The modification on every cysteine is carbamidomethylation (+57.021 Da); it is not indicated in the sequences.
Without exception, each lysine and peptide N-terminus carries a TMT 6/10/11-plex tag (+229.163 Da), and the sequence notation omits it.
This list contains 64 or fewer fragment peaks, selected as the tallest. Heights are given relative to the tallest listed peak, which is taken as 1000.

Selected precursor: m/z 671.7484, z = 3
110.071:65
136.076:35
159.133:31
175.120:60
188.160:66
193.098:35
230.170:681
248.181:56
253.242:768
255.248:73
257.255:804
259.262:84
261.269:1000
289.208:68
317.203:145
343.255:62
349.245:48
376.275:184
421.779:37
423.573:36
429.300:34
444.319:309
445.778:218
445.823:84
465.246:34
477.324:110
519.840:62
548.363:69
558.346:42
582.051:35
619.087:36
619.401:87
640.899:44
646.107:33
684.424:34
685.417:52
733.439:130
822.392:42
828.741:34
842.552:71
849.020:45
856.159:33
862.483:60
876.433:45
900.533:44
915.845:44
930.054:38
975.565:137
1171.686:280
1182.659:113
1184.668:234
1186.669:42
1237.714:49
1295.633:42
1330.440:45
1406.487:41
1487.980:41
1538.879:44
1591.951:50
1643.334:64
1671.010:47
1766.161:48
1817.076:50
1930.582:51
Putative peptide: SPAKPVLENAATK (confidence 99%)
Modifications: only the fixed ones | Theoretical neutral mass: 2012.2239 Da | Precursor error: -0.2 ppm | Share of listed intensity explained: 29% | Cleavages seen: 9 of 12
Identified fragments:
110.071:65 "?"
136.076:35 "?"
159.133:31 "?"
175.120:60 "?"
188.160:66 "?"
193.098:35 "?"
230.170:681 "cleaved tag"
248.181:56 "?"
253.242:768 "?"
255.248:73 "?"
257.255:804 "?"
259.262:84 "?"
261.269:1000 "?"
289.208:68 "a1"
317.203:145 "b1"
343.255:62 "?"
349.245:48 "?"
376.275:184 "y1"
421.779:37 "b4²⁺"
423.573:36 "?"
429.300:34 "?"
444.319:309 "?"
445.778:218 "?"
445.823:84 "?"
465.246:34 "?"
477.324:110 "y2"
519.840:62 "b6²⁺"
548.363:69 "y3"
558.346:42 "?"
582.051:35 "?"
619.087:36 "?"
619.401:87 "y4"
640.899:44 "b8²⁺"
646.107:33 "?"
684.424:34 "?"
685.417:52 "?"
733.439:130 "y5"
822.392:42 "?"
828.741:34 "?"
842.552:71 "b4"
849.020:45 "y12²⁺"
856.159:33 "?"
862.483:60 "y6"
876.433:45 "?"
900.533:44 "?"
915.845:44 "?"
930.054:38 "?"
975.565:137 "y7"
1171.686:280 "y9"
1182.659:113 "?"
1184.668:234 "?"
1186.669:42 "?"
1237.714:49 "?"
1295.633:42 "?"
1330.440:45 "?"
1406.487:41 "?"
1487.980:41 "?"
1538.879:44 "?"
1591.951:50 "?"
1643.334:64 "?"
1671.010:47 "?"
1766.161:48 "?"
1817.076:50 "?"
1930.582:51 "?"

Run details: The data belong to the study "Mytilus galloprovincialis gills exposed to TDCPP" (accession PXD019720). The sample was sourced from Mytilus galloprovincialis. Protease for the digest: trypsin. Spectra from LTQ Orbitrap Elite.